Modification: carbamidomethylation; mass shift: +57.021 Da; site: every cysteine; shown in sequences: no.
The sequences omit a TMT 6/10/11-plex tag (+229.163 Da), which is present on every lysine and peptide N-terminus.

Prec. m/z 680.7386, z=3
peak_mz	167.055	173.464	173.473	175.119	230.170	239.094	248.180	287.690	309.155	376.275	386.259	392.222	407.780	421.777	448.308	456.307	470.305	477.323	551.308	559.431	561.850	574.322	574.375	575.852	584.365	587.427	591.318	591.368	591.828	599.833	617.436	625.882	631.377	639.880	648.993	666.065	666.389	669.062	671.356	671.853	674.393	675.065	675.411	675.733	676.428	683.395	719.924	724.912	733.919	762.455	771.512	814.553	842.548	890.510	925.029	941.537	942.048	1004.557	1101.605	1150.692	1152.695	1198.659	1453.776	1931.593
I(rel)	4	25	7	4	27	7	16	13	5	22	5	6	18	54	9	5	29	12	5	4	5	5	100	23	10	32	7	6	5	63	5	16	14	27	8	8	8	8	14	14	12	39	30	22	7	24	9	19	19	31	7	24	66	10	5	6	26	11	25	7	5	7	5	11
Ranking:
1. KPSAPPNQSTPTK (99%)
Intensity explained: 68% | Bonds covered: 11 of 12 | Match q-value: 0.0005 | Organism: Chaetomium thermophilum | Order not fixed by the main ion series: P2-S3
Identified fragments: 230.17: intact tag, 287.69: y3++, 309.16: PPN internal, 376.28: y1+, 386.26: b3++, 421.78: b4++, 470.31: b5++, 477.32: y2+, 551.31: y8++, 559.43: a1+, 574.38: y3+, 575.85: b7++, 587.43: b1+, 591.32: y9-NH3++, 599.83: y9++, 639.88: b8++, 674.39: b9-H2O++, 675.07: p-NH3+++, 683.40: b9++, 724.91: b10-H2O++, 733.92: b10++, 762.46: y5+, 771.51: b3+, 814.55: a4+, 842.55: b4+, 890.51: y6+, 1004.56: y7+, 1101.61: y8+, 1150.69: b7+, 1198.66: y9+, 1453.78: y12+

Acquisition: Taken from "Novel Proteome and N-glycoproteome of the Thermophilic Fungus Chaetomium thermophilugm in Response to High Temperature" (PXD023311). Material from Thermochaetoides thermophila was analysed. Sample details: strain: CGMCC 3.17990; material: mycelium; medium: CCM medium; time: 3 days growth; temperature: 30, 50 and 55 °C mixed in one TMT set; fraction: 5. The protein sample was treated with trypsin for digestion. Fragment spectra were generated by HCD and measured on Q Exactive Plus.